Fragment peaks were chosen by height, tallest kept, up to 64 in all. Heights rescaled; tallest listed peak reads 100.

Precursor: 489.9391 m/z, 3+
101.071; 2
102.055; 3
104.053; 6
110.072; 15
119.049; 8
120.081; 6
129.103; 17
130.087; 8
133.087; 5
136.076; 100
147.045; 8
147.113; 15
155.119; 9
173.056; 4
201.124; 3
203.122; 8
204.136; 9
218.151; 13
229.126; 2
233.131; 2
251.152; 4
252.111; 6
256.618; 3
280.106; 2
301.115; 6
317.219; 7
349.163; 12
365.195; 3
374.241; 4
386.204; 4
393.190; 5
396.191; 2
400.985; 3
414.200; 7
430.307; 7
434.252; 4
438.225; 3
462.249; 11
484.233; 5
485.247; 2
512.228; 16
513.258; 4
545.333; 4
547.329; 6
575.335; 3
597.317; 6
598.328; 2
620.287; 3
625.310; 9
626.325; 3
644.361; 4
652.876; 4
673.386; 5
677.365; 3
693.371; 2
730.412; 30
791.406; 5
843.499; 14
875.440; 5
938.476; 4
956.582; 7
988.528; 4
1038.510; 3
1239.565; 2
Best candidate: YPNHLIGGADLVAK
Confidence: 0.99
PTMs: none
Calculated mass: 1466.7882 Da
Explained intensity: 71%
Cleavages seen: 11 of 13
Precursor neutral mass: 1466.795 Da
Residues whose order the peaks leave open: P2-N3, G8-A9
Peak identities:
* 110.072 = imm(H)
* 129.103 = y1-H2O
* 130.087 = y1-NH3
* 136.076 = imm(Y)
* 147.113 = y1
* 201.124 = y2-NH3
* 218.151 = y2
* 233.131 = a2
* 251.152 = int(HL)
* 252.111 = int(NH)
* 256.618 = b4 2+
* 301.115 = int(GGAD)
* 317.219 = y3
* 349.163 = int(PNH)
* 365.195 = int(NHL)
* 430.307 = y4
* 462.249 = b9 2+
* 484.233 = a4
* 512.228 = b4
* 545.333 = y5
* 547.329 = y11 2+
* 575.335 = int(PNHLI)
* 597.317 = a5
* 625.310 = b5
* 644.361 = y13-NH3 2+
* 652.876 = y13 2+
* 673.386 = y7
* 730.412 = y8
* 843.499 = y9
* 956.582 = y10
* 1038.510 = b10
Likely interfering peptide: VMGDEFNWSEKK, charge 3, m/z 490.56; its peaks: y5 677.365, y6 791.406, y7 938.476, y10 1239.565

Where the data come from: Source organism: Saccharomyces cerevisiae. Sample conditions: material: mitochondria; genotype: wild type; method: Orbitrap Exploris 480, DDA positive mode. Cleavage enzyme: trypsin. Peptides were fragmented with HCD.